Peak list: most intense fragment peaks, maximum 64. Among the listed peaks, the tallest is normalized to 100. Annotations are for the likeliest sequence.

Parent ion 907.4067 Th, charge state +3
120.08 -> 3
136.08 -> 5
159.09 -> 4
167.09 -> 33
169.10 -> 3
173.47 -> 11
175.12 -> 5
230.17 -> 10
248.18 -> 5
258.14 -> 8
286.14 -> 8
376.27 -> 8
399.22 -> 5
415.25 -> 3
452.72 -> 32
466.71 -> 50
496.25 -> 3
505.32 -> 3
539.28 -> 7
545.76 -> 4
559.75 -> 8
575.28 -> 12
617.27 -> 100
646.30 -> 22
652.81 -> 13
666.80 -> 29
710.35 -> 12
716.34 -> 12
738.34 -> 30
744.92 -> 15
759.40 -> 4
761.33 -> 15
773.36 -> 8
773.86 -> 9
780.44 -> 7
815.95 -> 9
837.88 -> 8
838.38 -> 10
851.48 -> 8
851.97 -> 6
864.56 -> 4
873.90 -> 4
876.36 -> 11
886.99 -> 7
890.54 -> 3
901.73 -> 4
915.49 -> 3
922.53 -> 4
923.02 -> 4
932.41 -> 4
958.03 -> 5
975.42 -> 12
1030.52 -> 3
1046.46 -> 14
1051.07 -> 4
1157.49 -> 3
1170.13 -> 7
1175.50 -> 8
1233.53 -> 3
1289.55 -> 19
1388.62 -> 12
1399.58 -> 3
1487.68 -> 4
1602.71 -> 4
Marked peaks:
175.12  y1 +R
646.30  y5
761.33  y6 +D
876.36  y7 +D
975.42  y8 +V
1046.46  y9 +A
1175.50  y10 +E
1289.55  y11 +N
1388.62  y12 +V
1487.68  y13 +V
1602.71  y14 +D
415.25  b2 +[TMT6plex]-GQ
575.28  b3 +C[Carbamidomethyl]
738.34  b4 +Y
932.41  b5 +H[Carbamidomethyl]
466.71  b5²⁺
559.75  b6²⁺ +W
1233.53  b7 +D
617.27  b7²⁺
666.80  b8²⁺ +V
716.34  b9²⁺ +V
773.36  b10²⁺ +N
837.88  b11²⁺ +E
1157.49  y10-H2O
710.35  a4
901.73  prec-NH3³⁺
286.14  int. AVD
136.08  imm Y
159.09  imm W
230.17  whole tag
773.86  b10²⁺ 13C
838.38  b11²⁺ 13C
What it could be:
  [TMT6plex]-GQC[Carbamidomethyl]YH[Carbamidomethyl]WDVVNEAVDDNGNWR (0.90)
Modified residues: a TMT 6/10/11-plex tag on the N-terminus, carbamidomethylation on C3 and carbamidomethylation on H5 | Molecular formula: C114[13C]4H167N34[15N]O38S | Precursor mass error: -2.0 ppm | Bond coverage: 15 of 19 | Neutral mass: 2719.198 Da | Order not shown by the fragments: G1-Q2, N16-W19

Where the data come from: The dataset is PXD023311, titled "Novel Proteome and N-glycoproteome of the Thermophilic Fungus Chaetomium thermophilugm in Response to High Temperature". Sample origin: Thermochaetoides thermophila. Conditions of this sample: strain: CGMCC 3.17990; material: mycelium; medium: CCM medium; time: 3 days growth; temperature: 30, 50 and 55 °C mixed in one TMT set; fraction: 7. Proteins were subjected to digestion with trypsin. Instrument = Q Exactive Plus; fragmentation = HCD.